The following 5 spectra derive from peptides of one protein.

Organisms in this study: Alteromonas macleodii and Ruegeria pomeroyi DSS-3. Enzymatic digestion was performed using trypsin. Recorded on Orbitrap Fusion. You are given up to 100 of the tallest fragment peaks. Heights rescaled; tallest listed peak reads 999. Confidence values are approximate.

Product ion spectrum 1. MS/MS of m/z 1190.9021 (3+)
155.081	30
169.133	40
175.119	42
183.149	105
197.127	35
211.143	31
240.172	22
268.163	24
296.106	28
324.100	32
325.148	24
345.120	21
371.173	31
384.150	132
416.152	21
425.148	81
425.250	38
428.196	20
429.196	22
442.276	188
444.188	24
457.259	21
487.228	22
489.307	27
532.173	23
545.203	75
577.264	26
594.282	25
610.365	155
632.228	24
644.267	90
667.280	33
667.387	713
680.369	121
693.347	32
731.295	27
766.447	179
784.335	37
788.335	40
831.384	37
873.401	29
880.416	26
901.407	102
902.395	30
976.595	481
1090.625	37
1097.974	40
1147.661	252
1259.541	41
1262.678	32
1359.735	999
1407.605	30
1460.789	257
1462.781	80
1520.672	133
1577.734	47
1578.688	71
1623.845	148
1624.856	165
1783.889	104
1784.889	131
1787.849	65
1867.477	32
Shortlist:
1) VPSC[Carbamidomethyl]AESGLKDDFNGPIC[Carbamidomethyl]YTPDGNPLVGPAPGLR, very high, 99%
Peak labels: 155.081 is int(GP) | 169.133 is a2 | 175.119 is y1 | 183.149 is int(PI-CO) | 197.127 is b2 | 211.143 is int(PI) | 268.163 is int(GPI) | 296.106 is int(C[Carbamidomethyl]Y-CO) | 324.100 is int(C[Carbamidomethyl]Y) | 345.120 is int(PSC[Carbamidomethyl]) | 371.173 is int(PIC[Carbamidomethyl]) | 384.150 is int(PDGN) | 425.148 is int(C[Carbamidomethyl]YT) | 425.250 is y4-NH3 | 428.196 is int(GPIC[Carbamidomethyl]) | 442.276 is y4 | 444.188 is b4 | 545.203 is int(PSC[Carbamidomethyl]AE) | 594.282 is int(PDGNPL) | 610.365 is y6 | 632.228 is int(PSC[Carbamidomethyl]AES) | 644.267 is b6 | 667.387 is y7 | 680.369 is y14++ | 731.295 is b7 | 766.447 is y8 | 788.335 is b8 | 901.407 is b9 | 976.595 is y10 | 1090.625 is y11 | 1097.974 is b20-NH3++ | 1147.661 is y12 | 1259.541 is b12 | 1262.678 is y13 | 1359.735 is y14 | 1460.789 is y15 | 1520.672 is b14 | 1623.845 is y16 | 1624.856 is y16 iso1 | 1783.889 is y17 | 1784.889 is y17 iso1 | 1787.849 is b17

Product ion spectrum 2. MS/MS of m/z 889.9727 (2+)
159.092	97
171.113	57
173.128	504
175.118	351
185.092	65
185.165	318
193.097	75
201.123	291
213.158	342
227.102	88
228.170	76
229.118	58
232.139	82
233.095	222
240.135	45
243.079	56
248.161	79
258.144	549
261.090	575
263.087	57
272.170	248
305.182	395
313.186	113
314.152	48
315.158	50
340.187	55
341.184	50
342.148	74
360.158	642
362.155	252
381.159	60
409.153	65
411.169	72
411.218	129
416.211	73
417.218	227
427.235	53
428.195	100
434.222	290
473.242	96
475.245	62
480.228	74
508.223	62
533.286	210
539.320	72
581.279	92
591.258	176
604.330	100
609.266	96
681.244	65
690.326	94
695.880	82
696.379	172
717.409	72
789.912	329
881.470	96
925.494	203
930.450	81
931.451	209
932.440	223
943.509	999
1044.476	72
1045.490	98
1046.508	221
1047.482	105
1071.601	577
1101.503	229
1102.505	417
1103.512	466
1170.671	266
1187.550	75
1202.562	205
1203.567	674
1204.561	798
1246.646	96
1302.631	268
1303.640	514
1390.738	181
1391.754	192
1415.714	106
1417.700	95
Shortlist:
1) SIGMGYVKPELAVEGTK, very high, 99%
Peak labels: 173.128 is a2 | 201.123 is b2 | 240.135 is b3-H2O | 248.161 is y2 | 258.144 is b3 | 305.182 is y3 | 340.187 is int(PEL) | 409.153 is int(GMGY) | 416.211 is y4-H2O | 428.195 is b5-H2O | 434.222 is y4 | 533.286 is y5 | 591.258 is b6-H2O | 604.330 is y6 | 609.266 is b6 | 690.326 is b7-H2O | 695.880 is y13++ | 717.409 is y7 | 789.912 is y15++ | 925.494 is y9-H2O | 943.509 is y9 | 1045.490 is b10-NH3 | 1071.601 is y10 | 1170.671 is y11 | 1246.646 is b12 | 1390.738 is y13

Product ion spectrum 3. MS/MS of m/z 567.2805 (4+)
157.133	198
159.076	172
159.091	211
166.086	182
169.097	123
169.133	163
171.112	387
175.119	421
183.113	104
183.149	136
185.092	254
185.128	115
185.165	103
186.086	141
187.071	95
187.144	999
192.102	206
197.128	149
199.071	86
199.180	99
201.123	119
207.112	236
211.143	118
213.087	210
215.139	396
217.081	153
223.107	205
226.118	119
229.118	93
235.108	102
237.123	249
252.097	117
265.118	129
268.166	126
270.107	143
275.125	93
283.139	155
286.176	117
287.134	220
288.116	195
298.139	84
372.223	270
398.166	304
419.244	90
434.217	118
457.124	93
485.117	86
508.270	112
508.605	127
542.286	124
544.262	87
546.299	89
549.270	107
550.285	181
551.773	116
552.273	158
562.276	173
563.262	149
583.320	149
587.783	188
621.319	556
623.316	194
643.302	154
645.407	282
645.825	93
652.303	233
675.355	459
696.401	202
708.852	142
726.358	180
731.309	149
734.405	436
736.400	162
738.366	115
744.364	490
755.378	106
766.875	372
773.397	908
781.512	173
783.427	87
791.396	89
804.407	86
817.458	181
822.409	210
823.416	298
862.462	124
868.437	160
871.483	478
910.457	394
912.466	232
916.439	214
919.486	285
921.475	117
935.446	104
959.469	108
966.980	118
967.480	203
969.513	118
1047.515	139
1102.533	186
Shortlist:
1) VAYTGELGWELHHPIEMQR, very high, 99%
Peak labels: 159.091 is W immonium | 171.112 is b2 | 175.119 is y1 | 288.116 is int(TGE) | 434.217 is y3 | 563.262 is y4 | 738.366 is y11++ | 755.378 is y6-H2O | 766.875 is y12++ | 773.397 is y6 | 791.396 is b8 | 823.416 is y13++ | 910.457 is y7 | 916.439 is y15++ | 959.469 is b9-H2O | 966.980 is y16++ | 967.480 is y16++ iso1 | 1047.515 is y8
Apparently also in the isolation window: DPGQIAMLMR (2+), giving 213.087 is b2 | 270.107 is b3 | 398.166 is b4 | 419.244 is y3 | 550.285 is y4 | 621.319 is y5 | 734.405 is y6 | 862.462 is y7 | 919.486 is y8

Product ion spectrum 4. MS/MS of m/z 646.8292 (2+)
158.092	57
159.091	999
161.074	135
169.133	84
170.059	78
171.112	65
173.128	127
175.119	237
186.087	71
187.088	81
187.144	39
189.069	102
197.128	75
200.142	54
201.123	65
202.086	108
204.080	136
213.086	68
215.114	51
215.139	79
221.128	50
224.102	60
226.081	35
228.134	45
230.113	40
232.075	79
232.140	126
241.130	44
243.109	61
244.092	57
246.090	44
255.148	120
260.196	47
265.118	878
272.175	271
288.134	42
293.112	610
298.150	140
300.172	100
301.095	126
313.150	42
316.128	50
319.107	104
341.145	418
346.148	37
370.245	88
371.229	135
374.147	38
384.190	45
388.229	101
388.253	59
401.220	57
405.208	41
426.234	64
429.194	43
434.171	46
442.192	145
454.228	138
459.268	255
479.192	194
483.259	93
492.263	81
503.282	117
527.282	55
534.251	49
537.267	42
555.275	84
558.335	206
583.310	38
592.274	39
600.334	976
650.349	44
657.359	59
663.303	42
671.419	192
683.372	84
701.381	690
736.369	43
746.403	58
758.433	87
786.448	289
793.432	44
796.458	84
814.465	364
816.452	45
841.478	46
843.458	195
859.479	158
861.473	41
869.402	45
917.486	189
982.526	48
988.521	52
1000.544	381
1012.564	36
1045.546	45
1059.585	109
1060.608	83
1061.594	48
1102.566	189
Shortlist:
1) YEWLTPDQIK, very high, 99%
Peak labels: 159.091 is W immonium | 187.144 is int(LT-CO) | 197.128 is int(LT-H2O) | 213.086 is int(PD) | 215.139 is int(LT) | 244.092 is int(DQ) | 260.196 is y2 | 265.118 is a2 | 272.175 is int(WL-CO) | 288.134 is int(EW-CO) | 293.112 is b2 | 300.172 is int(WL) | 316.128 is int(EW) | 341.145 is int(PDQ) | 370.245 is y3-H2O | 371.229 is y3-NH3 | 388.253 is y3 | 401.220 is int(WLT) | 442.192 is int(TPDQ) | 454.228 is int(PDQI) | 479.192 is b3 | 492.263 is y8-NH3++ | 503.282 is y4 | 583.310 is y5-NH3 | 592.274 is b4 | 600.334 is y5 | 683.372 is y6-H2O | 701.381 is y6 | 796.458 is y7-H2O | 814.465 is y7 | 982.526 is y8-H2O | 1000.544 is y8
Apparently also in the isolation window: GMGGAMDLVAGVGR (2+), giving 175.119 is y1 | 189.069 is b2 | 232.140 is y2 | 246.090 is b3 | 374.147 is b5 | 388.229 is y4 | 459.268 is y5 | 558.335 is y6 | 671.419 is y7 | 786.448 is y8 | 917.486 is y9 | 988.521 is y10 | 1045.546 is y11 | 1102.566 is y12

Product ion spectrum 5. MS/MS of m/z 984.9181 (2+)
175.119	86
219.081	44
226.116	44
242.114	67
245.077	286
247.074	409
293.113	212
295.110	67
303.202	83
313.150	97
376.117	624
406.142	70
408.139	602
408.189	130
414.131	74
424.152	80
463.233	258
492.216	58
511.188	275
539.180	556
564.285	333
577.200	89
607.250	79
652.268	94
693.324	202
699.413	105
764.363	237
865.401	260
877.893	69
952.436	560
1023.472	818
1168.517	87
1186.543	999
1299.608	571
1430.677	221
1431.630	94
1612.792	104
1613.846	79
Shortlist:
1) MDEYMLYASTAETC[Carbamidomethyl]GVK, very high, 99%
Peak labels: 219.081 is a2 | 245.077 is int(DE) | 247.074 is b2 | 293.113 is int(EY) | 295.110 is int(YM) | 303.202 is y3 | 376.117 is b3 | 406.142 is int(EYM-H2O) | 408.139 is int(DEY) | 424.152 is int(EYM) | 463.233 is y4 | 511.188 is a4 | 539.180 is b4 | 564.285 is y5 | 693.324 is y6 | 764.363 is y7 | 865.401 is y8 | 952.436 is y9 | 1023.472 is y10 | 1168.517 is y11-H2O | 1186.543 is y11 | 1299.608 is y12 | 1430.677 is y13

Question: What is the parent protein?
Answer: Aminomethyl transferase family protein (SPO0635, Q5LVR5, Ruegeria pomeroyi).

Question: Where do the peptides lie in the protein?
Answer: MDEYMLYASTAETCGVK (99-115), YEWLTPDQIK (116-125), VPSCAESGLKDDFNGPICYTPDGNPLVGPAPGLR (323-356), VAYTGELGWELHHPIEMQR (653-671), SIGMGYVKPELAVEGTK (788-804).

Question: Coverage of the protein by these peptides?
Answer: The covered part amounts to 97 of 835 residues (12%).